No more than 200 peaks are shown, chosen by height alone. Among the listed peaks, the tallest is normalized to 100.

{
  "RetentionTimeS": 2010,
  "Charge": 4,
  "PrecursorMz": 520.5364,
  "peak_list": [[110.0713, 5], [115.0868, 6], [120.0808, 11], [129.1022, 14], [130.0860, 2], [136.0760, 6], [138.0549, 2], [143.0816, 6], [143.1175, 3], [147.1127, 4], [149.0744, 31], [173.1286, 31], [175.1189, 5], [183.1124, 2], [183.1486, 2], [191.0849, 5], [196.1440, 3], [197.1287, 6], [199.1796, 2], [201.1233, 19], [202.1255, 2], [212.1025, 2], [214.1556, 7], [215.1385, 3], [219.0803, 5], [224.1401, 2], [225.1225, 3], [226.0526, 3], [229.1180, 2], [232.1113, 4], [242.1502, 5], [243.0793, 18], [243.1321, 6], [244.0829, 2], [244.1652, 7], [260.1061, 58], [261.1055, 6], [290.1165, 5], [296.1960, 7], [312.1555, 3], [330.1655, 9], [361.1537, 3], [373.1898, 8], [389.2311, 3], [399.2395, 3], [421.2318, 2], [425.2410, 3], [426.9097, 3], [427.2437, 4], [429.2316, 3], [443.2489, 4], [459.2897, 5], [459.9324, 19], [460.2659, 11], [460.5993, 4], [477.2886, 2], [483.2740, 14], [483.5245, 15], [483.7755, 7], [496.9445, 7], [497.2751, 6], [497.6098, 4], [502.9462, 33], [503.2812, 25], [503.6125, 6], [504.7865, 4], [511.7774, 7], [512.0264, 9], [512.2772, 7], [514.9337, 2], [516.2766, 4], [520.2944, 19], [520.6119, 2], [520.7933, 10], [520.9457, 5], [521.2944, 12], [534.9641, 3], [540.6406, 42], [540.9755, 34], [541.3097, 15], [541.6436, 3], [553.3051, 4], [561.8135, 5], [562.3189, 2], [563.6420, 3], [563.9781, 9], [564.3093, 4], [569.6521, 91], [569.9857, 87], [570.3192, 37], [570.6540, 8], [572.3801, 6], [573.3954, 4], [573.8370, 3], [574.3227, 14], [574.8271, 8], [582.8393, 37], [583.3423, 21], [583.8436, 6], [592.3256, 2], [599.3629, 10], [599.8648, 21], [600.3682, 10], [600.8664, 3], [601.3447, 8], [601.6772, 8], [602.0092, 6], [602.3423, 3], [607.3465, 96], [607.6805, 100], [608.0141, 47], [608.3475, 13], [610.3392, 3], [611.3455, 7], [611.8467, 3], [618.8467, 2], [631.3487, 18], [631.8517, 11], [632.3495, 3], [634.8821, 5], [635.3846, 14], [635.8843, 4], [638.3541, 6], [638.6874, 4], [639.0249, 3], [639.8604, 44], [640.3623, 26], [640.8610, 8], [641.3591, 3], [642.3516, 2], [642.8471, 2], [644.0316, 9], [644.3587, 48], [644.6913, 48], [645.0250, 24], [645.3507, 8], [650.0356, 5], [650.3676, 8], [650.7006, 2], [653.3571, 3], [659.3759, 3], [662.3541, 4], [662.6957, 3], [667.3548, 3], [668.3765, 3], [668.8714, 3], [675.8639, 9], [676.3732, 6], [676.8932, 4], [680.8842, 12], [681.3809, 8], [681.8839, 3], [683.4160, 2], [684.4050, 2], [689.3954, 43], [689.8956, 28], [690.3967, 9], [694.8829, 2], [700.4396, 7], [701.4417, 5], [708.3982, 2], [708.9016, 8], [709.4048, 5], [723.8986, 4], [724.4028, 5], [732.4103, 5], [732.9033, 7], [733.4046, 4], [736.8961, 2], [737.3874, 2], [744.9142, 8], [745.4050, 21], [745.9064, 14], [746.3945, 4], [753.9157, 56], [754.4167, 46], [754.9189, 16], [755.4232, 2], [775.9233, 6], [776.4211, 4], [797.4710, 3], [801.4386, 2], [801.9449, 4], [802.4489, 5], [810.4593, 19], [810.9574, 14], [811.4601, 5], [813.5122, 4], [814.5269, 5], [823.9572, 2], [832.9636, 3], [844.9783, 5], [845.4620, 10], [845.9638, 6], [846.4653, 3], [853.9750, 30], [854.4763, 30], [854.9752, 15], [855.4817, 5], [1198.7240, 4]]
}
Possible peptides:
- MQLSIEVNPNRPLGQRAR [very high]
Chemical formula: C87H151N31O26S | Calculated mass: 2078.1167 Da | Bonds covered: 11 of 17 | Observed mass: 2078.116 Da | Residues whose order the peaks leave open: P9-N10, P12-A17
Labelled peaks:
| m/z | ion |
|---|---|
| 175.1189 | y1 |
| 797.4710 | y7 |
| 399.2395 | y7^2 |
| 477.2886 | y8^2 |
| 582.8393 | y10^2 |
| 639.8604 | y11^2 |
| 426.9097 | y11^3 |
| 689.3954 | y12^2 |
| 459.9324 | y12^3 |
| 753.9157 | y13^2 |
| 502.9462 | y13^3 |
| 810.4593 | y14^2 |
| 540.6406 | y14^3 |
| 853.9750 | y15^2 |
| 569.6521 | y15^3 |
| 607.3465 | y16^3 |
| 650.0356 | y17^3 |
| 260.1061 | b2 |
| 373.1898 | b3 |
| 574.3227 | y10-17^2 |
| 631.3487 | y11-17^2 |
| 680.8842 | y12-17^2 |
| 744.9142 | y13-18^2 |
| 745.4050 | y13-17^2 |
| 801.9449 | y14-17^2 |
| 845.4620 | y15-17^2 |
| 243.0793 | b2-17 |
| 232.1113 | a2 |
| 516.2766 | prec-17^4 |
| 173.1286 | LS-28 internal |
| 183.1124 | LS-18 internal |
| 201.1233 | LS internal |
| 212.1025 | NP internal |
| 214.1556 | QL-28 internal |
| 215.1385 | IE-28 internal |
| 225.1225 | IE-18 internal |
| 229.1180 | EV internal |
| 242.1502 | QL internal |
| 243.1321 | IE internal |
| 312.1555 | SIE-18 internal |
| 330.1655 | SIE internal |
| 429.2316 | SIEV internal |
| 443.2489 | LSIE internal |
| 202.1255 | LS internal iso1 |
| 244.0829 | b2-17 iso1 |
| 427.2437 | y11^3 iso1 |
| 460.2659 | y12^3 iso1 |
| 460.5993 | y12^3 iso2 |
| 503.2812 | y13^3 iso1 |
| 503.6125 | y13^3 iso2 |
| 540.9755 | y14^3 iso1 |
| 541.3097 | y14^3 iso2 |
| 541.6436 | y14^3 iso3 |
| 569.9857 | y15^3 iso1 |
| 570.3192 | y15^3 iso2 |
| 570.6540 | y15^3 iso3 |
| 574.8271 | y10-17^2 iso1 |
| 583.3423 | y10^2 iso1 |
| 583.8436 | y10^2 iso2 |
| 607.6805 | y16^3 iso1 |
| 608.0141 | y16^3 iso2 |
| 608.3475 | y16^3 iso3 |
| 631.8517 | y11-17^2 iso1 |
| 632.3495 | y11-17^2 iso2 |
| 640.3623 | y11^2 iso1 |
| 640.8610 | y11^2 iso2 |
| 641.3591 | y11^2 iso3 |
| 650.3676 | y17^3 iso1 |
| 650.7006 | y17^3 iso2 |
| 681.3809 | y12-17^2 iso1 |
| 681.8839 | y12-17^2 iso2 |
| 689.8956 | y12^2 iso1 |
| 690.3967 | y12^2 iso2 |
| 745.9064 | y13-17^2 iso1 |
| 754.4167 | y13^2 iso1 |
| 754.9189 | y13^2 iso2 |
| 755.4232 | y13^2 iso3 |
| 802.4489 | y14-17^2 iso1 |
| 810.9574 | y14^2 iso1 |
| 811.4601 | y14^2 iso2 |
| 845.9638 | y15-17^2 iso1 |
| 846.4653 | y15-17^2 iso2 |
| 854.4763 | y15^2 iso1 |
| 854.9752 | y15^2 iso2 |
| 855.4817 | y15^2 iso3 |

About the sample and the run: The sample: run type: standard. The technique used to fragment the peptides was HCD. No biological sample was used; the peptides were synthesised.